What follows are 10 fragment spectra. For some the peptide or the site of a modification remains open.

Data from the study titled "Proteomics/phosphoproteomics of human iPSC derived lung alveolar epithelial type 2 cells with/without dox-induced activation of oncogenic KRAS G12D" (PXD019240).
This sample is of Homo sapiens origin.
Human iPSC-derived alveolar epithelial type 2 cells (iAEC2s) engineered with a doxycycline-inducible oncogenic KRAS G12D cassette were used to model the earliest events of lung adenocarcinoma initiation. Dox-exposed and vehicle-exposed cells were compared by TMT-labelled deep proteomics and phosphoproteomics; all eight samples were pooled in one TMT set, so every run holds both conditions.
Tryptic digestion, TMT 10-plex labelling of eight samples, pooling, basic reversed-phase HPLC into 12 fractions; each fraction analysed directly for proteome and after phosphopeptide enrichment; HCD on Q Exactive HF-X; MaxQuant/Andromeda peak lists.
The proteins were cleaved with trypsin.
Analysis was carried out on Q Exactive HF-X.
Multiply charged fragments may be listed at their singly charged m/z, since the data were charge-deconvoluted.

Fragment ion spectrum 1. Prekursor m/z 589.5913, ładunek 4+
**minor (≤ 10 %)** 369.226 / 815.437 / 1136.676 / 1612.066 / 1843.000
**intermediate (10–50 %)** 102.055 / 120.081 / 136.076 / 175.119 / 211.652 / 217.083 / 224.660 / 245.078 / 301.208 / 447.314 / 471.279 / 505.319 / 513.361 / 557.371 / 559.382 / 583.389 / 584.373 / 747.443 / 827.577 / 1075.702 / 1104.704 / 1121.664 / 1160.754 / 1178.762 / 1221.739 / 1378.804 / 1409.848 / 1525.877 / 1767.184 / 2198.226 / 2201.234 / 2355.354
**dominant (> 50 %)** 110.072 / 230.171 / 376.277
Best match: [+229.1629]-AIVTTDDFASK[+229.1629]TK[+229.1629]DR
Reliability: 0.90
Other possibilities: none
Modified residues: a TMT 6/10/11-plex tag on the N-terminus, a TMT 6/10/11-plex tag on K11 and a TMT 6/10/11-plex tag on K13
Matched intensity: 28%
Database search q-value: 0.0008
Protein's organism: Homo sapiens
Peak identities:
175.12,y1
1525.88,y9
1843.00,y12
301.21,b1
513.36,b3
2355.35,precursor
120.08,Imm-F
230.17,whole tag

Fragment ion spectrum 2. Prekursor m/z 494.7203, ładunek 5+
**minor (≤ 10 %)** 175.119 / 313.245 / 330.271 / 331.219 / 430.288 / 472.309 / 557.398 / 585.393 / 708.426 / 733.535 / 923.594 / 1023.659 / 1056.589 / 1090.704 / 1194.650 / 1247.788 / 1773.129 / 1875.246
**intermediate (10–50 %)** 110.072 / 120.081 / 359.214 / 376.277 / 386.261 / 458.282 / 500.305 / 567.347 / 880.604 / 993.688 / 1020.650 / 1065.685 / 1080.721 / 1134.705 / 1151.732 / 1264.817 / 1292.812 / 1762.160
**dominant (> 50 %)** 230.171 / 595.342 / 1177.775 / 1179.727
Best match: [+229.1629]-EVHIK[+229.1629]NLPSLFK[+229.1629]K[+229.1629]
Reliability: 0.99
Other possibilities: none
Modified residues: a TMT 6/10/11-plex tag on the N-terminus, a TMT 6/10/11-plex tag on K5, a TMT 6/10/11-plex tag on K12 and a TMT 6/10/11-plex tag on K13
Matched intensity: 85%
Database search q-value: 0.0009
Protein's organism: Homo sapiens
Peak identities:
376.28,y1
733.54,y2
880.60,y3
993.69,y4
1080.72,y5
1177.78,y6
1762.16,y9
1875.25,y10
359.21,b1
458.28,b2
595.34,b3
708.43,b4
1065.69,b5
1179.73,b6
1292.81,b7
331.22,a1
430.29,a2
567.35,a3
1151.73,a6
1264.82,a7
472.31,int(K[+229.1629]N)
585.39,int(IK[+229.1629]N)
110.07,Imm-H
120.08,Imm-F
230.17,whole tag

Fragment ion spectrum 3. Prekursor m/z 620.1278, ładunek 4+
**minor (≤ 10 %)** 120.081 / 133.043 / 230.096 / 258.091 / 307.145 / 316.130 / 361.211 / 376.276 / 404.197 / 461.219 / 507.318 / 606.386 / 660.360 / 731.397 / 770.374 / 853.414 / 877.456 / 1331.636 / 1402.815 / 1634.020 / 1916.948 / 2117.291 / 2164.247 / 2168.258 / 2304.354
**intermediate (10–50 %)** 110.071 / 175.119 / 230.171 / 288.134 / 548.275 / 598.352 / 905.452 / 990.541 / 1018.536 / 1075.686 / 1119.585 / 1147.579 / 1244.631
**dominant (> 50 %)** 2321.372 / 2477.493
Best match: [+229.1629]-MLGEALSK[+229.1629]NPGYIK[+229.1629]LR
Reliability: 0.90
Other possibilities: none
Modified residues: a TMT 6/10/11-plex tag on the N-terminus, a TMT 6/10/11-plex tag on K8 and a TMT 6/10/11-plex tag on K14
Matched intensity: 35%
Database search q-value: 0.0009
Protein's organism: Homo sapiens
Peak identities:
175.12,y1
1075.69,y7
1634.02,y10
2117.29,y15
361.21,b1
660.36,b4
731.40,b5
1402.82,b9
2477.49,precursor
230.17,whole tag

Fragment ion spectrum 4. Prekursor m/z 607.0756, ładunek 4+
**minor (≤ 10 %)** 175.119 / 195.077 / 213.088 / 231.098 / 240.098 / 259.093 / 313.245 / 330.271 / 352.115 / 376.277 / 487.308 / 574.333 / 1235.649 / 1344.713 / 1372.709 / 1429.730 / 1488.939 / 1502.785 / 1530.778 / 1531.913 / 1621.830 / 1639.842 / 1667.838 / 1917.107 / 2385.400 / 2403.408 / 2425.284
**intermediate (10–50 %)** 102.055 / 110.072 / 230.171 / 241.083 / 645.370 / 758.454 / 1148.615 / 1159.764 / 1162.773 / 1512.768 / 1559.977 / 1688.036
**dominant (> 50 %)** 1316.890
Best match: [+229.1629]-QASK[+229.1629]C[+57.0215]DSHGTHLAGVVSGR
Reliability: 0.99
Other possibilities: none
Modified residues: a TMT 6/10/11-plex tag on the N-terminus, a TMT 6/10/11-plex tag on K4 and carbamidomethylation on C5
Matched intensity: 42%
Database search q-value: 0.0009
Protein's organism: Homo sapiens
Peak identities:
175.12,y1
574.33,y6
645.37,y7
758.45,y8
1148.62,b6
1235.65,b7
1372.71,b8
1429.73,b9
1530.78,b10
1667.84,b11
1512.77,b10-H2O
1344.71,a8
1502.79,a10
1639.84,a11
2425.28,precursor
110.07,Imm-H
230.17,whole tag

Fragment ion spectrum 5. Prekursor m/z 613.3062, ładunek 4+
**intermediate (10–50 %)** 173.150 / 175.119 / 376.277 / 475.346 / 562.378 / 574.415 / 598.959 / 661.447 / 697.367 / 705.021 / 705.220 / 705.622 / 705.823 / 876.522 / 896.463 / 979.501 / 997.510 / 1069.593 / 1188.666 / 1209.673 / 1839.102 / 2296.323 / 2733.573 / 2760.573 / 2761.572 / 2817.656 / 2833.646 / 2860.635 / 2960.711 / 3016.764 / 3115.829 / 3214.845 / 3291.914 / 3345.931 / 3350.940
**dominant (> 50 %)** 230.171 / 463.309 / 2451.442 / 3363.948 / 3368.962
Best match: [+229.1629]-AMHQAQTMEGC[+57.0215]SSPMVVK[+229.1629]
Reliability: 0.90
Other possibilities: none
Modified residues: a TMT 6/10/11-plex tag on the N-terminus, carbamidomethylation on C11 and a TMT 6/10/11-plex tag on K18
Matched intensity: 23%
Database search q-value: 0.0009
Protein's organism: Homo sapiens
Peak identities:
376.28,y1
475.35,y2
574.42,y3
697.37,b4
896.46,b6
997.51,b7
979.50,b7-H2O
230.17,whole tag

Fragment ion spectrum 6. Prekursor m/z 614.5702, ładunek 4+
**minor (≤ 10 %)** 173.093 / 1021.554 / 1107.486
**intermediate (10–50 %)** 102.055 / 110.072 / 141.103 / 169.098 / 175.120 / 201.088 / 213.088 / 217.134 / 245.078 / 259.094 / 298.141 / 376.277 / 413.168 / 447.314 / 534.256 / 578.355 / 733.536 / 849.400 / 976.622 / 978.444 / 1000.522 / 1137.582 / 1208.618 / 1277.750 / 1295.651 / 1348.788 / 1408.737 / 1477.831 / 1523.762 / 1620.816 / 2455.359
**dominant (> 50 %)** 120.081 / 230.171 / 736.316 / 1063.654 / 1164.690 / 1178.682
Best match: [+229.1629]-SGC[+57.0215]SDLEEAVDSGADK[+229.1629]K[+229.1629]
Reliability: 0.99
Other possibilities: none
Modified residues: a TMT 6/10/11-plex tag on the N-terminus, carbamidomethylation on C3, a TMT 6/10/11-plex tag on K16 and a TMT 6/10/11-plex tag on K17
Matched intensity: 57%
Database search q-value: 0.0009
Protein's organism: Homo sapiens
Peak identities:
376.28,y1
733.54,y2
976.62,y5
1063.65,y6
1178.68,y7
1277.75,y8
1348.79,y9
1477.83,y10
534.26,b3
736.32,b5
849.40,b6
978.44,b7
1107.49,b8
173.09,int(EA-CO)
201.09,int(EA)
259.09,int(EE)
102.06,Imm-E
230.17,whole tag

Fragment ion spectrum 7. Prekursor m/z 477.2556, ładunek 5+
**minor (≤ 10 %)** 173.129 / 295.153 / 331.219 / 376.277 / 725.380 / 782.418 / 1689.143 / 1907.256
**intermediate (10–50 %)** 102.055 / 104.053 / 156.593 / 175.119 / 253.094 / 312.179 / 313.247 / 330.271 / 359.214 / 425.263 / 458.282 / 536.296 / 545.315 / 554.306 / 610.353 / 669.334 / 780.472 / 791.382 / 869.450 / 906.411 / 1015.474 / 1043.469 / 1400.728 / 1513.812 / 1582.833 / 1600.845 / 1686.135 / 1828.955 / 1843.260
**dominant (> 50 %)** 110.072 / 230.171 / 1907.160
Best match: [+229.1629]-EVSMDDHK[+229.1629]LSLDELHR
Reliability: 0.99
Other possibilities: none
Modified residues: a TMT 6/10/11-plex tag on the N-terminus and a TMT 6/10/11-plex tag on K8
Matched intensity: 80%
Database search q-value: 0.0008
Protein's organism: Homo sapiens
Peak identities:
175.12,y1
312.18,y2
156.59,y2++
425.26,y3
554.31,y4
669.33,y5
782.42,y6
869.45,y7
359.21,b1
458.28,b2
545.32,b3
791.38,b5
906.41,b6
1043.47,b7
1400.73,b8
1513.81,b9
1600.85,b10
1828.96,b12
295.15,y2-NH3
536.30,y4-H2O
1582.83,b10-H2O
331.22,a1
1015.47,a7
253.09,int(DH)
610.35,int(DHK[+229.1629])
725.38,int(DDHK[+229.1629])
102.06,Imm-E
104.05,Imm-M
110.07,Imm-H
230.17,whole tag

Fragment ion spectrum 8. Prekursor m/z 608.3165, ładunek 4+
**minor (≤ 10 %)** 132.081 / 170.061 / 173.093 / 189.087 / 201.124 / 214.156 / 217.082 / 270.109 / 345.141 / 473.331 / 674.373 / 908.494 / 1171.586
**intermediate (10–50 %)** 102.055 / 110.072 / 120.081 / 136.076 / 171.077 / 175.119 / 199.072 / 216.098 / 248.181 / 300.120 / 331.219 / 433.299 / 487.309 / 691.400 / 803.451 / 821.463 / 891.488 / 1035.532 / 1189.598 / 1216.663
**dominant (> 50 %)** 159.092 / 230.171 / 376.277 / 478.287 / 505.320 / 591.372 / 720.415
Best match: [+229.1629]-TFLETSTDTAVTNEWEK[+229.1629]
Reliability: 0.99
Other possibilities: none
Modified residues: a TMT 6/10/11-plex tag on the N-terminus and a TMT 6/10/11-plex tag on K17
Matched intensity: 80%
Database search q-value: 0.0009
Protein's organism: Homo sapiens
Peak identities:
376.28,y1
505.32,y2
691.40,y3
1035.53,y6
331.22,b1
478.29,b2
591.37,b3
720.42,b4
821.46,b5
908.49,b6
487.31,y2-H2O
674.37,y3-NH3
803.45,b5-H2O
171.08,int(TS-H2O)
173.09,int(TA)
189.09,int(TS)
199.07,int(TD-H2O)
201.12,int(VT)
216.10,int(TN)
217.08,int(TD)
345.14,int(TNE)
102.06,Imm-E
120.08,Imm-F
159.09,Imm-W
230.17,whole tag

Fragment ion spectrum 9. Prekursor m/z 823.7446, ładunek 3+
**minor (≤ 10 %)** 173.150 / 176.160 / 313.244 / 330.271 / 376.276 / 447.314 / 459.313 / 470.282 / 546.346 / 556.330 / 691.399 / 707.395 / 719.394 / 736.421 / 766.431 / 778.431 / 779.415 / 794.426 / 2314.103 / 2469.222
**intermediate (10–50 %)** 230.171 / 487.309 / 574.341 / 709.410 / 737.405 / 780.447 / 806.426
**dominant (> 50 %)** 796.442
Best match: [+229.1629]-SGC[+57.0215]LK[+229.1629]NYC[+57.0215]EC[+57.0215]YEAK[+229.1629]
Reliability: 0.60
Other possibilities: none
Peak identities:
376.28,y1
447.31,y2
2469.22,precursor
230.17,whole tag

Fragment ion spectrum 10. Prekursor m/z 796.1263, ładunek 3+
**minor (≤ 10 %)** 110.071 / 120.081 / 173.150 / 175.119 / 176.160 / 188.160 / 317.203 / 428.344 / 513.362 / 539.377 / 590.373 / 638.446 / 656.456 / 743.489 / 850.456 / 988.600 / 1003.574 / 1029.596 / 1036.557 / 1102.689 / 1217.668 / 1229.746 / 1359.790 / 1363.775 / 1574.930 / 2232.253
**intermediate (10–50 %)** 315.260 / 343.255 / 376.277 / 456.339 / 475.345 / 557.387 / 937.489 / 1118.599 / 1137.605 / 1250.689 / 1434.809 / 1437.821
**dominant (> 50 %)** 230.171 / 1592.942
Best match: [+229.1629]-SWQK[+229.1629]IQEPNTFPAILR
Reliability: 0.90
Other possibilities: none
Modified residues: a TMT 6/10/11-plex tag on the N-terminus and a TMT 6/10/11-plex tag on K4
Matched intensity: 20%
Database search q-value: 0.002
Protein's organism: Homo sapiens
Peak identities:
175.12,y1
317.20,b1
988.60,b4
1229.75,b6
1437.82,b8-H2O
120.08,Imm-F
230.17,whole tag